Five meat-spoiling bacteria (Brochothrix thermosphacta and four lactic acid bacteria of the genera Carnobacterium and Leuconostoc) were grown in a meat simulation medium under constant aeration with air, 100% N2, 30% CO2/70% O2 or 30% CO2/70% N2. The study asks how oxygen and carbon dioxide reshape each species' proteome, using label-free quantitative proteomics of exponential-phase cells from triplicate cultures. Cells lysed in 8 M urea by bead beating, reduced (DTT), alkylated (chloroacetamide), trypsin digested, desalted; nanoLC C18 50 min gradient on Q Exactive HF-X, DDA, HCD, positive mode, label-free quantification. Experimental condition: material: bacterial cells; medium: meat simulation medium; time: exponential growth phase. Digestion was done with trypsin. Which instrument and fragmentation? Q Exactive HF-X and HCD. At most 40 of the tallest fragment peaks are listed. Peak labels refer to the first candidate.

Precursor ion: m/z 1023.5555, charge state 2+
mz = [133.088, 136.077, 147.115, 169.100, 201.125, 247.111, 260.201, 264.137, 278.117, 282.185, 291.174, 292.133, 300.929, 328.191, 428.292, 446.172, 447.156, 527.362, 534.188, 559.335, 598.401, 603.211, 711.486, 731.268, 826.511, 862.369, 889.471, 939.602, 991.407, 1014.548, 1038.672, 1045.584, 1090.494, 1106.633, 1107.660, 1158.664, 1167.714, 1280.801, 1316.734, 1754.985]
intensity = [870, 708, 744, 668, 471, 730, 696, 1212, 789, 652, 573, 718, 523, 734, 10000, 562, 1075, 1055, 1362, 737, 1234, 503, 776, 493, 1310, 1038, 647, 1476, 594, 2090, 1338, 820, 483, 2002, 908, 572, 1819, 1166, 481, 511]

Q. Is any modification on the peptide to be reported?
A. No, nothing to report.

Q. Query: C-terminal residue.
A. K (lysine).

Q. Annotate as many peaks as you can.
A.
147.115  y1
260.201  y2
428.292  y4
527.362  y5
598.401  y6
711.486  y7
826.511  y8
939.602  y9
1038.672  y10
1167.714  y11
1280.801  y12
1754.985  y17
292.133  b2
446.172  b4-H2O
447.156  b4-NH3
534.188  b5-NH3
862.369  b8-NH3
991.407  b9-NH3
264.137  a2
1014.548  precursor-H2O++
169.100  int PA
282.185  int PAI
328.191  int VID
136.077  Imm-Y

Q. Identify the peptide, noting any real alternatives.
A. QYGDSSQLEVIDIAVPAIK (0.99)

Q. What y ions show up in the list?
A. y1, y2, y4, y5, y6, y7, y8, y9, y10, y11, y12 and y17.